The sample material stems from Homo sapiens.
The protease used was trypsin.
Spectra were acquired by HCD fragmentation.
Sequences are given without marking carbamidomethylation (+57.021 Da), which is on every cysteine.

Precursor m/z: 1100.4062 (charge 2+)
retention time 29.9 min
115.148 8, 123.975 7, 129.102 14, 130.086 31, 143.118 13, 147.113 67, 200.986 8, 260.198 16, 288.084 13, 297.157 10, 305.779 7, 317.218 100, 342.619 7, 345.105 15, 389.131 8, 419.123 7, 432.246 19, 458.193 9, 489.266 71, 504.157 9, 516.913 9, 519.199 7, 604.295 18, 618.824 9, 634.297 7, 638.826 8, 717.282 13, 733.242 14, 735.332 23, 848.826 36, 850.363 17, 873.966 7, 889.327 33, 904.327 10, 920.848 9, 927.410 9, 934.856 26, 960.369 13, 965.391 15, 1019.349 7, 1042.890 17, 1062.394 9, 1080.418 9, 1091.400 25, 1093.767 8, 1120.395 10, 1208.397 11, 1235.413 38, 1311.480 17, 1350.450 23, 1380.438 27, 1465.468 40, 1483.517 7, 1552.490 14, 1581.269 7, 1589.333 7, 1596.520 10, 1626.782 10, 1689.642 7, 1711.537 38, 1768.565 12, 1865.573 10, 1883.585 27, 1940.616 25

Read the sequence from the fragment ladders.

With a charge of 2+, the precursor at m/z 1100.4062 amounts to 2198.798 Da as a neutral molecule.

y series, reading in from the C-terminus, initial value water plus a proton (19.018):
y1 147.113: +128.095 = K
y2 260.198: +113.085 = L/I
y3 317.218: +57.020 = G
y4 432.246: +115.028 = D
y5 489.266: +57.020 = G
y6 604.295: +115.029 = D
y7 735.332: +131.037 = M
y8 850.363: +115.031 = D
y9 965.391: +115.028 = D
y10 1080.418: +115.027 = D
y12 1311.480: +231.062 = a gap (could be A + C(+57.02), in either order)
y14 1483.517: +172.037 = a gap (could be D + G, in either order)
Subtract the last y ion from the whole peptide (MH+): 716.29 = a gap that this step does not resolve

b ions: N-terminus first, starting mass one proton (1.007):
b? 389.131: +388.124 = a gap that this step does not resolve
b? 504.157: +115.026 = D
b? 717.282: +213.125 = a gap (could be G + R, or N + V, in either order)
b? 889.327: +172.045 = a gap (could be D + G, in either order)
b? 960.369: +71.042 = A
b? 1120.395: +160.026 = C(+57.02)
b? 1235.413: +115.018 = D
b? 1350.450: +115.037 = D
b? 1465.468: +115.018 = D
b? 1596.520: +131.052 = M
b? 1711.537: +115.017 = D
b? 1768.565: +57.028 = G
b? 1883.585: +115.020 = D
b? 1940.616: +57.031 = G
The gap from the last b ion to the whole peptide (MH+, less water) is 241.18, which corresponds to a gap (could be K + L/I, in either order)

Partial sequence: [388.124]D[213.125][172.045]ACDDDMDGDGLK. Mass does not tell L from I, so L stands for either.

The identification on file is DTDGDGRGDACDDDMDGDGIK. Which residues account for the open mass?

DTDG weighs 388.123, for the gap of 388.124.
GR weighs 213.123, for the gap of 213.125.
GD weighs 172.048, for the gap of 172.045.
The peptide's calculated mass is 2198.796 Da.

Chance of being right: 99%
Peaks accounted for: 147.113 y(1); 260.198 y(2); 317.218 y(3); 432.246 y(4); 489.266 y(5); 604.295 y(6); 735.332 y(7); 850.363 y(8); 965.391 y(9); 1080.418 y(10); 1311.480 y(12); 1483.517 y(14); 848.826 y(16)++; 934.856 y(18)++; 1042.890 y(20)++; 389.131 b(4); 504.157 b(5); 717.282 b(7); 889.327 b(9); 960.369 b(10); 1120.395 b(11); 1235.413 b(12); 1350.450 b(13); 1465.468 b(14); 733.242 b(14)++; 1596.520 b(15); 1711.537 b(16); 1768.565 b(17); 1883.585 b(18); 1940.616 b(19); 129.102 y(1)-H2O; 130.086 y(1)-NH3; 1062.394 y(10)-H2O; 1865.573 b(18)-H2O; 1091.400 prec-H2O++; 288.084 DGD internal; 345.105 DGDG internal; 419.123 DMDG internal